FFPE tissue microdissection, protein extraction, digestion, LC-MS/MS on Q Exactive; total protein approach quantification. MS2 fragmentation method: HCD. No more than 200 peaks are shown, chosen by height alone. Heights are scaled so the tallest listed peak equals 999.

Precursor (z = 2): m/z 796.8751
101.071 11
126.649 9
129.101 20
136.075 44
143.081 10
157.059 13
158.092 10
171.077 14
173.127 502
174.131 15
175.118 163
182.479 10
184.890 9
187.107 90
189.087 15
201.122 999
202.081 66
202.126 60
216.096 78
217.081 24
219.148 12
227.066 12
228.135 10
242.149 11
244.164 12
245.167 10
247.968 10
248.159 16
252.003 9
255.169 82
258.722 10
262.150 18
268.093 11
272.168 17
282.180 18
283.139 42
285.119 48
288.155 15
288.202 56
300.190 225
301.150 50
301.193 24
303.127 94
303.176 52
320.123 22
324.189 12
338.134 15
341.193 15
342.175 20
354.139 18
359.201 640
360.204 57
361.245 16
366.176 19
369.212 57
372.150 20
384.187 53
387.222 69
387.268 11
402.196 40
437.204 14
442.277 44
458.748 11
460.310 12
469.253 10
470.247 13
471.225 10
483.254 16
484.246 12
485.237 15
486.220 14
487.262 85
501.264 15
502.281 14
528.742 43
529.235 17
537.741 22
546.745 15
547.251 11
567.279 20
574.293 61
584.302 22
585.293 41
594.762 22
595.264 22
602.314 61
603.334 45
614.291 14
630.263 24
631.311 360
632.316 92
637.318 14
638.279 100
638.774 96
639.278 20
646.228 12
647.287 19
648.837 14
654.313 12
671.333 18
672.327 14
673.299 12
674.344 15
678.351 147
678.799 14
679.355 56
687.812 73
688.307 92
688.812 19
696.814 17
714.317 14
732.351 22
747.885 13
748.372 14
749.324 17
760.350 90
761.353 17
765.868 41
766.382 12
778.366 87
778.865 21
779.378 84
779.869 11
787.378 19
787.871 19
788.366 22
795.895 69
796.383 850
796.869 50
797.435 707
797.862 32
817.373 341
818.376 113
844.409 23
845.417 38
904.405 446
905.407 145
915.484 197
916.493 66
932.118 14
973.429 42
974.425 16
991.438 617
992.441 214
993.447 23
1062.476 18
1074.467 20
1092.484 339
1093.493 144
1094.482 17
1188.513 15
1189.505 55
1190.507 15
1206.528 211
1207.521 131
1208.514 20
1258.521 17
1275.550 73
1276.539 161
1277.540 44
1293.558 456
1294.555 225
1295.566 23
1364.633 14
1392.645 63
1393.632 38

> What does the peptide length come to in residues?
16 residues long.

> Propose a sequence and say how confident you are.
1. SLVSNTSSGEGSQPSR | 99%

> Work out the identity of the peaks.
175.118 y1 +R, 262.150 y2 +S, 359.201 y3 +P, 487.262 y4 +Q, 574.293 y5 +S, 631.311 y6 +G, 760.350 y7 +E, 817.373 y8 +G, 904.405 y9 +S, 991.438 y10 +S, 1092.484 y11 +T, 546.745 y11^2, 1206.528 y12 +N, 1293.558 y13 +S, 647.287 y13^2, 696.814 y14^2 +V, 201.122 b2 +SL, 300.190 b3 +V, 387.222 b4 +S, 501.264 b5 +N, 602.314 b6 +T, 158.092 y1-NH3, 341.193 y3-H2O, 342.175 y3-NH3, 469.253 y4-H2O, 614.291 y6-NH3, 973.429 y10-H2O, 1074.467 y11-H2O, 537.741 y11-H2O^2, 1188.513 y12-H2O, 1189.505 y12-NH3, 594.762 y12-H2O^2, 1275.550 y13-H2O, 1276.539 y13-NH3, 638.279 y13-H2O^2, 687.812 y14-H2O^2, 688.307 y14-NH3^2, 282.180 b3-H2O, 369.212 b4-H2O, 483.254 b5-H2O, 584.302 b6-H2O, 671.333 b7-H2O, 173.127 a2, 788.366 precursor-NH3^2, 796.869 precursor^2, 171.077 internal TS-H2O, 187.107 internal VS, 189.087 internal TS, 202.081 internal SN, 216.096 internal NT, 283.139 internal VSN-H2O, 285.119 internal SNT-H2O, 301.150 internal VSN, 303.127 internal SNT, 402.196 internal VSNT, 101.071 Imm-Q, 174.131 a2 isotope, 202.126 b2 isotope, 301.193 b3 isotope, 360.204 y3 isotope, 547.251 y11^2 isotope, 595.264 y12-H2O^2 isotope, 632.316 y6 isotope, 688.812 y14-NH3^2 isotope, 761.353 y7 isotope, 818.376 y8 isotope, 905.407 y9 isotope, 974.425 y10-H2O isotope, 992.441 y10 isotope, 993.447 y10 2nd isotope, 1093.493 y11 isotope, 1190.507 y12-NH3 isotope, 1207.521 y12 isotope, 1277.540 y13-NH3 isotope, 1294.555 y13 isotope, 1295.566 y13 2nd isotope